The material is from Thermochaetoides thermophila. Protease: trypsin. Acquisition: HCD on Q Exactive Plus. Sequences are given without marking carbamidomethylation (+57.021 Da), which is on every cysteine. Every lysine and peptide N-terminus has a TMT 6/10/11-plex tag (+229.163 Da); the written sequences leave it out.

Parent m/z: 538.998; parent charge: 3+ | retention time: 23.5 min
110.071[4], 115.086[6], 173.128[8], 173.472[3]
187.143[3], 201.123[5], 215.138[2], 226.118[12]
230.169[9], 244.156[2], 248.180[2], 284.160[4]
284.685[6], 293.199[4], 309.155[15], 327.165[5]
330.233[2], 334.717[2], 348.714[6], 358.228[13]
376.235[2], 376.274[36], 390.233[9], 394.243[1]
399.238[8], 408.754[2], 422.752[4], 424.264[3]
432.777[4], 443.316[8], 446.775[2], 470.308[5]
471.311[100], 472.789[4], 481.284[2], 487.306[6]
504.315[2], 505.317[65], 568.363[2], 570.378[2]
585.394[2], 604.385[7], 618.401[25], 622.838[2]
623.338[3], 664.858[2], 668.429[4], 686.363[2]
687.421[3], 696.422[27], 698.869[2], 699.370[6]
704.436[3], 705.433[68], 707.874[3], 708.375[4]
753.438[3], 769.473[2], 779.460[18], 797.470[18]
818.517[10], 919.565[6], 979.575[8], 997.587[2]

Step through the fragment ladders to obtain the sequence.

With a charge of 3+, the precursor at m/z 538.998 amounts to 1613.972 Da as a neutral molecule.

Beginning at water plus a proton (19.018), read the y ions from the C-terminus:
y1 376.274: +357.256 = K(+229.16)
y2 505.317: +129.043 = E
y3 618.401: +113.084 = L/I
y4 705.433: +87.032 = S
y5 818.517: +113.084 = L/I
y6 919.565: +101.048 = T
Delta mass, final y ion to intact peptide (MH+): 695.41 = unidentified residues

b ions in order from the N-terminus, measured from a proton (1.007):
b ion 358.228: +357.221 = a gap (could be Q, or A + G, after taking off the terminal +229.16, in either order)
b ion 471.311: +113.083 = L/I
b ion 568.363: +97.052 = P
b ion 696.422: +128.059 = Q
b ion 797.470: +101.048 = T
b ion 997.587: +200.117 = a gap (could be L/I + S, or T + V, in either order)
How far from the last b ion to MH+ minus water? 599.38 = unidentified residues

Putting the steps together: <gap 357.221>LPQTLSLEK. This is not a full sequence. L stands for leucine or isoleucine, which have the same mass.

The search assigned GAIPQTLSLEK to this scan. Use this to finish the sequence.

357.221: (+229.16)-GA, 357.222 by calculation
Calculated mass 1613.976 Da; observed 1613.972 Da.

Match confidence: 99%
Matched peaks: 376.27 [y1], 505.32 [y2], 618.40 [y3], 705.43 [y4], 818.52 [y5], 919.57 [y6], 358.23 [b2], 471.31 [b3], 568.36 [b4], 696.42 [b5], 797.47 [b6], 997.59 [b8], 487.31 [y2-H2O], 244.16 [y2-H2O++], 687.42 [y4-H2O], 779.46 [b6-H2O], 979.58 [b8-H2O], 330.23 [a2], 443.32 [a3], 668.43 [a5], 769.47 [a6], 173.13 [int. LS-CO], 187.14 [int. TL-CO], 201.12 [int. LS], 215.14 [int. TL], 226.12 [int. PQ], 309.16 [int. PQT-H2O], 327.17 [int. PQT], 230.17 [whole tag]